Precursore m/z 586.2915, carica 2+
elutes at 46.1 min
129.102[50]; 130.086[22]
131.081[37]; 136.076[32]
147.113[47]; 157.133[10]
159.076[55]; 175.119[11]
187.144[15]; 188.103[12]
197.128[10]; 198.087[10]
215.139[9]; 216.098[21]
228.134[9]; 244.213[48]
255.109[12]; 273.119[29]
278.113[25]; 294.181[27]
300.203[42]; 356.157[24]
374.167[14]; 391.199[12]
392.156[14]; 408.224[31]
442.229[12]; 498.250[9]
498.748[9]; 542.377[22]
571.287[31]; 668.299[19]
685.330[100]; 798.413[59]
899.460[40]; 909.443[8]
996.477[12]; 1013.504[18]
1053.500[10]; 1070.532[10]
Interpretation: TGNTINYNFK, 99%
Modified residues: none
Elemental formula: C52H78N14O17
Theoretical neutral mass: 1170.5669 Da
Matched intensity: 85%
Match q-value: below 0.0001
Species: Entamoeba histolytica
Observed mass: 1170.568 Da
Explained peaks: [(129.102, "y1-H2O"), (130.086, "y1-NH3"), (131.081, "a2"), (136.076, "imm(Y)"), (147.113, "y1"), (159.076, "b2"), (187.144, "internal TI-CO"), (188.103, "internal NT-CO"), (197.128, "internal TI-H2O"), (198.087, "internal NT-H2O"), (215.139, "internal TI"), (216.098, "internal NT"), (228.134, "internal IN"), (255.109, "b3-H2O"), (273.119, "b3"), (278.113, "internal NY"), (294.181, "y2"), (356.157, "b4-H2O"), (374.167, "b4"), (391.199, "y3-NH3"), (392.156, "internal NYN"), (408.224, "y3"), (498.250, "y8-H2O^2"), (498.748, "y8-NH3^2"), (571.287, "y4"), (668.299, "y5-NH3"), (685.330, "y5"), (798.413, "y6"), (899.460, "y7"), (996.477, "y8-NH3"), (1013.504, "y8"), (1053.500, "y9-NH3"), (1070.532, "y9")]

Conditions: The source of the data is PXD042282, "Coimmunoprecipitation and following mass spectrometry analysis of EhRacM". Source organism: Entamoeba histolytica HM-1:IMSS. Sample conditions: strain: HM-1:IMSS; material: trophozoites; genotype: HA-EhRacM overexpression; treatment: DSP crosslinking; medium: BIS medium; extract: anti-HA co-immunoprecipitation eluate. Proteolysis: trypsin. Instrument used: Orbitrap Fusion Lumos.